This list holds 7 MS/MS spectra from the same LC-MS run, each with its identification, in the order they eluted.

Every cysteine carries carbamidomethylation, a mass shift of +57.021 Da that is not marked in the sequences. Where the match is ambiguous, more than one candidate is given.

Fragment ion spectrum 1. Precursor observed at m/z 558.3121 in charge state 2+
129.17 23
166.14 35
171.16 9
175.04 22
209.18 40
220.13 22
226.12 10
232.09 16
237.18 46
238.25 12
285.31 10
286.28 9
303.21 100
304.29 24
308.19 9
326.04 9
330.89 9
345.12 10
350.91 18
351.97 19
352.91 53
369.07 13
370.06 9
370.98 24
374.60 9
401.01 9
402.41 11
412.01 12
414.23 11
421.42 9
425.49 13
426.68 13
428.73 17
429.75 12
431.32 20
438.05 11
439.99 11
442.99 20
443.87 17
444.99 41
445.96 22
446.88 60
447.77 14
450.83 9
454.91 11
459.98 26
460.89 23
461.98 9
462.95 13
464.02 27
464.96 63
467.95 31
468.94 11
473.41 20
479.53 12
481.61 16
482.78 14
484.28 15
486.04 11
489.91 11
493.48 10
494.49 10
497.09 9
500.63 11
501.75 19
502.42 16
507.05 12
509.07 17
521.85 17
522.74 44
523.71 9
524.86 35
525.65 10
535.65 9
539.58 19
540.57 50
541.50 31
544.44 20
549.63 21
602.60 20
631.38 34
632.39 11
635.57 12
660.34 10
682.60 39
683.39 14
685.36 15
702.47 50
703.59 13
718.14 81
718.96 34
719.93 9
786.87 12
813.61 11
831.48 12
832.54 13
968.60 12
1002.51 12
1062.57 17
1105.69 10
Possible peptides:
  LGNEASIKQR (99%)
Fragment assignments: 303.21: y2, 702.47: y6, 631.38: y5, 175.04: y1, 473.41: y8 2+, 544.44: y4, 431.32: y3, 351.97: y6 2+, 685.36: b7, 703.59: y6 isotope, 831.48: y7, 1002.51: y9, 632.39: y5 isotope, 414.23: b4, 285.31: b3, 171.16: b2

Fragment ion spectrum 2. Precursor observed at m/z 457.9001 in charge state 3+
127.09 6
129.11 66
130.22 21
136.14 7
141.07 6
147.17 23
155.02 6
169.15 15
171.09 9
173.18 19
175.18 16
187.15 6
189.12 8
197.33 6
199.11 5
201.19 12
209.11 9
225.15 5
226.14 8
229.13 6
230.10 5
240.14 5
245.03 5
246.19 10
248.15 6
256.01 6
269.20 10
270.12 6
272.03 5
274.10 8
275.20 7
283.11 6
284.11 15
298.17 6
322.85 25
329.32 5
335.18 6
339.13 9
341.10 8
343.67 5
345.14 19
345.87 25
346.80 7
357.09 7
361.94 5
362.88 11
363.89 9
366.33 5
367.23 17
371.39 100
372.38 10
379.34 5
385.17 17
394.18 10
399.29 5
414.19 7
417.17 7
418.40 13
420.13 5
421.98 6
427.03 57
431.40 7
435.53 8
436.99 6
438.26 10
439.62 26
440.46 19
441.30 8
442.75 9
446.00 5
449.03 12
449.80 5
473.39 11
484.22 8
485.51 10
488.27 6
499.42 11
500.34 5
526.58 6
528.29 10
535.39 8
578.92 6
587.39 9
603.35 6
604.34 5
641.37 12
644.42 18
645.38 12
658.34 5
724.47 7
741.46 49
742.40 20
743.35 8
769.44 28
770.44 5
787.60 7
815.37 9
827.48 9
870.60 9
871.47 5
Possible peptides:
  EGDTVEPGNKVAR (99%)
Fragment assignments: 371.39: y7 2+, 427.03: y8-H2O 2+, 741.46: y7, 322.85: y6 2+, 742.40: y7 isotope, 345.14: y3, 173.18: y3 2+, 644.42: y6, 385.17: b4-H2O, 175.18: y1, 284.11: b3-H2O, 169.15: b2-H2O, 473.39: y4, 246.19: y2, 485.51: y9 2+, 587.39: y5, 870.60: y8, 274.10: a3, 484.22: b5-H2O, 187.15: b2, 871.47: y8 isotope

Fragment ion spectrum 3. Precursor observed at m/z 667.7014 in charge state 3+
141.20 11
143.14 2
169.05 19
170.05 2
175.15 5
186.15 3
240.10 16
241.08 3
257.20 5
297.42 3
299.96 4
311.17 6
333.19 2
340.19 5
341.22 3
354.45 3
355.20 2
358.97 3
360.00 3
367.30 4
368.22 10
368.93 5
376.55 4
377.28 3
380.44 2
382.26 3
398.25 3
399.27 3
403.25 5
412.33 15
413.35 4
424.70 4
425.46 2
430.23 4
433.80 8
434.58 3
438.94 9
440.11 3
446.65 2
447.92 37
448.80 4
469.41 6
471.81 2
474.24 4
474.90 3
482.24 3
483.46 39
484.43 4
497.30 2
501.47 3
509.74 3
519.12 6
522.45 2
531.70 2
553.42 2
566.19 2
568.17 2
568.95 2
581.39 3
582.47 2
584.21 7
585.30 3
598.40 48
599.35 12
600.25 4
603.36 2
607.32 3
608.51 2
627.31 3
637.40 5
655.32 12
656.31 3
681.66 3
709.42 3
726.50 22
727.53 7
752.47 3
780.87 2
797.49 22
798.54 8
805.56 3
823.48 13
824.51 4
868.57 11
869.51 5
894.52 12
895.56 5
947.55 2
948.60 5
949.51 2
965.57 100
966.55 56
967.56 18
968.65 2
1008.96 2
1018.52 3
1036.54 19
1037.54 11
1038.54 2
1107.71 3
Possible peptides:
  VLRESPGLLVLDEGHNPR (99%)
Fragment assignments: 965.57: b9, 966.55: b9 isotope, 483.46: b9 2+, 1036.54: y9, 1037.54: y9 isotope, 368.22: y3-H2O, 175.15: y1, 709.42: y6

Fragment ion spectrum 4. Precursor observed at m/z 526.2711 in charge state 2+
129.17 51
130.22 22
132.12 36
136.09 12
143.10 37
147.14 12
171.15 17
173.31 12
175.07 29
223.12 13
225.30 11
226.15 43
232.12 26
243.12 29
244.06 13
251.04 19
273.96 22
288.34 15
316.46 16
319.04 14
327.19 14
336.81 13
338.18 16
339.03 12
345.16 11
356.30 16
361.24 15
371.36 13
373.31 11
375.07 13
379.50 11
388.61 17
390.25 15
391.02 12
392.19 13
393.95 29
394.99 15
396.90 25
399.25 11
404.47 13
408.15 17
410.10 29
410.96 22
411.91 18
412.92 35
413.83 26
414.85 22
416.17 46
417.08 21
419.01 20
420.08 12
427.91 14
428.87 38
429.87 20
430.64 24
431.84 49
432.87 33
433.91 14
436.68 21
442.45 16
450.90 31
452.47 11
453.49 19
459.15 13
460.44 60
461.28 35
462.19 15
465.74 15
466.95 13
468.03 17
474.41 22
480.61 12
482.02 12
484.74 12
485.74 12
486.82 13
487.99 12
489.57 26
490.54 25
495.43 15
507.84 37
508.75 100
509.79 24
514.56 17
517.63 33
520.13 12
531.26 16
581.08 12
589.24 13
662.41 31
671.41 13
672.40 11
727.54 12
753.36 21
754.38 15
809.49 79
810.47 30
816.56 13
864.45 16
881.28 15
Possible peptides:
  NQFMDKIR (99%)
Fragment assignments: 809.49: y6, 416.17: y3, 226.15: b2-NH3, 517.63: precursor-H2O 2+, 662.41: y5, 810.47: y6 isotope, 243.12: b2, 175.07: y1, 531.26: y4, 390.25: b3, 288.34: y2, 399.25: y3-NH3

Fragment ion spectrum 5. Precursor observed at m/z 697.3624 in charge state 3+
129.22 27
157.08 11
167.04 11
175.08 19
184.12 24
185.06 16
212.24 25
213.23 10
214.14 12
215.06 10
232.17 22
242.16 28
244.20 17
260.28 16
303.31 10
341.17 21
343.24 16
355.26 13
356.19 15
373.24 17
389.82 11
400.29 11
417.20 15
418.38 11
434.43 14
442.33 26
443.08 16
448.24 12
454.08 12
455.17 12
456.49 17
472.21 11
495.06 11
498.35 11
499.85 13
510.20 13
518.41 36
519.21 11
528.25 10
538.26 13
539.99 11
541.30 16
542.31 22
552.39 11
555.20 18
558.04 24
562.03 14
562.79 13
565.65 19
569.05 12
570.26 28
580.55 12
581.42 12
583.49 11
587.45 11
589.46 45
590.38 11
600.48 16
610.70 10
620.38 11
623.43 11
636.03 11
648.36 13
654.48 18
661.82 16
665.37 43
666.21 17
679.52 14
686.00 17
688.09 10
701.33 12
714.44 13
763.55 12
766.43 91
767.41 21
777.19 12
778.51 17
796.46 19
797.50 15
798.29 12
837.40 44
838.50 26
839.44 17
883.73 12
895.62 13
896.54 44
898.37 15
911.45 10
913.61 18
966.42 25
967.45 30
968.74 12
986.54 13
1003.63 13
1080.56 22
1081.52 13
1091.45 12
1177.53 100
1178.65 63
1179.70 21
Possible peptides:
  QMIVDKVVPNEATFTNGAR (99%)
Fragment assignments: 1177.53: y11, 766.43: y7, 1178.65: y11 isotope, 589.46: y11 2+, 896.54: b8-NH3, 837.40: y8, 665.37: y6, 518.41: y5, 242.16: b2-H2O, 570.26: b5-NH3, 838.50: y8 isotope, 966.42: y9, 1080.56: y10, 232.17: a2, 767.41: y7 isotope, 796.46: b7-H2O, 175.08: y1, 913.61: b8, 373.24: b3, 666.21: y6 isotope, 417.20: y4, 356.19: b3-NH3, 648.36: y6-NH3, 1081.52: y10 isotope, 472.21: b4, 157.08: y1-H2O, 303.31: y3

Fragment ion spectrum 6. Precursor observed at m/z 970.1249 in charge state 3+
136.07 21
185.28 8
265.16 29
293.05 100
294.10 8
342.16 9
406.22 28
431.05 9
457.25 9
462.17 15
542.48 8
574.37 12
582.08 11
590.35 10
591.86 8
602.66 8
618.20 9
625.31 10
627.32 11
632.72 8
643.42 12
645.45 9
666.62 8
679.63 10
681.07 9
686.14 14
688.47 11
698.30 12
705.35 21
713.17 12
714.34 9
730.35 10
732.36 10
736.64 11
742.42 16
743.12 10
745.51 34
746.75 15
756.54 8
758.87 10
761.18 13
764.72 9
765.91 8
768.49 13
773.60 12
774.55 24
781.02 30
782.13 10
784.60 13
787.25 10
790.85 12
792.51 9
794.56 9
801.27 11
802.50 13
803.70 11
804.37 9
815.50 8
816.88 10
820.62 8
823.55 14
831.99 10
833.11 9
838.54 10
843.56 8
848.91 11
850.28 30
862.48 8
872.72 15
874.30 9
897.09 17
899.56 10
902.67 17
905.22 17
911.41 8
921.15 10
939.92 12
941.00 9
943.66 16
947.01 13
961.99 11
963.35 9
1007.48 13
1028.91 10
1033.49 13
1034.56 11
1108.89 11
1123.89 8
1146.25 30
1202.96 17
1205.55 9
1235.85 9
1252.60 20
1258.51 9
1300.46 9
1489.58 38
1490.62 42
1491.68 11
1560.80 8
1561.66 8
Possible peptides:
  YEIVNGTTEVELAPEDDTKVDQGEEK (99%)
Fragment assignments: 293.05: b2, 1490.62: y13 isotope, 1489.58: y13, 745.51: y13 2+, 781.02: y14 2+, 265.16: a2, 406.22: b3, 136.07: Y immonium, 705.35: y6, 462.17: y4, 823.55: b15 2+, 1033.49: y9, 1007.48: b9, 1034.56: y9 isotope, 758.87: b14 2+, 590.35: y5, 804.37: y7, 1560.80: y14, 1561.66: y14 isotope

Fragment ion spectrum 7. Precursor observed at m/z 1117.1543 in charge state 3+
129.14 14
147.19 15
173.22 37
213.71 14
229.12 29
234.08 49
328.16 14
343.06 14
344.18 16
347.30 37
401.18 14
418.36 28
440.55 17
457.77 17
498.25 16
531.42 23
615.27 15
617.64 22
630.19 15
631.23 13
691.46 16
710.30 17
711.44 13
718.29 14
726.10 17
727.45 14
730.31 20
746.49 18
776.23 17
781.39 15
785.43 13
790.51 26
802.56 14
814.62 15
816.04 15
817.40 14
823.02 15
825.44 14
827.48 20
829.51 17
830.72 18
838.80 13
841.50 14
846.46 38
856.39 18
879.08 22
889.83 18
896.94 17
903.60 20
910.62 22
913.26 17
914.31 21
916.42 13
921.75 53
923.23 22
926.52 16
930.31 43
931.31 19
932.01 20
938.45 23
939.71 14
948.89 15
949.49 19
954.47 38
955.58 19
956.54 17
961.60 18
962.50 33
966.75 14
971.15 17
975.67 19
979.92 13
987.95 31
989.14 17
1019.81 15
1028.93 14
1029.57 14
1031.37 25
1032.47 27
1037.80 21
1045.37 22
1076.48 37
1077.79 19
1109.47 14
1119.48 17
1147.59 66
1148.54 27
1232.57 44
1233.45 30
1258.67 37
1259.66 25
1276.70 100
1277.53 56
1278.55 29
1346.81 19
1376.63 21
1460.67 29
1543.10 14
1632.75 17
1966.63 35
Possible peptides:
  SLGLSDHDEYDLDGDNNNVEADDGEELAISK (99%)
Fragment assignments: 1276.70: y12, 1147.59: y11, 1277.53: y12 isotope, 234.08: y2, 1232.57: b11, 846.46: y8, 954.47: b9, 347.30: y3, 1076.48: y10, 1258.67: y12-H2O, 173.22: a2, 987.95: b18 2+, 1233.45: b11 isotope, 1460.67: b13, 418.36: y4, 1148.54: y11 isotope, 1259.66: y12-H2O isotope, 531.42: y5, 1037.80: b19 2+, 955.58: b9 isotope, 961.60: y9, 829.51: y8-NH3, 710.30: b7, 1632.75: b15, 926.52: y25 3+ or a9, 147.19: y1, 129.14: y1-H2O, 802.56: y15 2+, 825.44: b8

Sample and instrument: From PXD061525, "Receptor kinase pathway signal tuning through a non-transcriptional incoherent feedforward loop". Organism(s): Arabidopsis thaliana. Sample details: treatment: CLE45 peptide; material: seedlings; dose: 20 nM; time: 2 h treatment; extract: anti-GFP immunoprecipitate, MAKR5 gel band 60-100 kDa. The peptides result from digestion with trypsin. The spectra were recorded on Orbitrap Fusion. Fragment m/z values are accurate only to about 0.5.